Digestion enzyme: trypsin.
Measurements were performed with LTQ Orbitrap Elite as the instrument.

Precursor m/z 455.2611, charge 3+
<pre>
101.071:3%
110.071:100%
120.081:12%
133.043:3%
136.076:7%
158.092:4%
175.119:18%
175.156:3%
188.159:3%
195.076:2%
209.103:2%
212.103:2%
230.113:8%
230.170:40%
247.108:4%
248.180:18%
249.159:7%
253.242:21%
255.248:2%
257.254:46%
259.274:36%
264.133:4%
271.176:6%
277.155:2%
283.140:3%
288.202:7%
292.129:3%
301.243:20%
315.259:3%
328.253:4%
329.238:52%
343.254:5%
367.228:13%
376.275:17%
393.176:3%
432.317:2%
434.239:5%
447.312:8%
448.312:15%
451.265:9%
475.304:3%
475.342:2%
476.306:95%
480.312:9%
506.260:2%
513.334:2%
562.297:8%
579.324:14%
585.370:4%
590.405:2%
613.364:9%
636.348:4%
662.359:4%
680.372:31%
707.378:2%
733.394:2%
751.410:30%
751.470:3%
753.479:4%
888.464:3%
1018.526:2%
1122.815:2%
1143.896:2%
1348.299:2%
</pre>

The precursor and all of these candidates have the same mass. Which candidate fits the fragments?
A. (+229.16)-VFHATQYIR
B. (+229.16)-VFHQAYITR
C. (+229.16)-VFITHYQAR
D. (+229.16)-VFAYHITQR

A
Matched b and y ions stand at 10 for A, 6 for B, 4 for C and 4 for D.

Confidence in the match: 99%
Peak assignments: 175.119 = y1 +R | 288.202 = y2 +I | 451.265 = y3 +Y | 579.324 = y4 +Q | 680.372 = y5 +T | 751.410 = y6 +A | 888.464 = y7 +H | 329.238 = b1 +(+229.16)-V | 476.306 = b2 +F | 613.364 = b3 +H | 158.092 = y1-17 | 271.176 = y2-17 | 434.239 = y3-17 | 562.297 = y4-17 | 662.359 = y5-18 | 733.394 = y6-18 | 301.243 = a1 | 448.312 = a2 | 585.370 = a3 | 209.103 = internal-HA | 212.103 = internal-TQ-18 | 230.113 = internal-TQ | 249.159 = internal-YI-28 | 264.133 = internal-QY-28 | 277.155 = internal-YI | 292.129 = internal-QY | 393.176 = internal-TQY | 506.260 = internal-TQYI | 101.071 = imm. Q | 110.071 = imm. H | 120.081 = imm. F | 136.076 = imm. Y | 230.170 = cleaved tag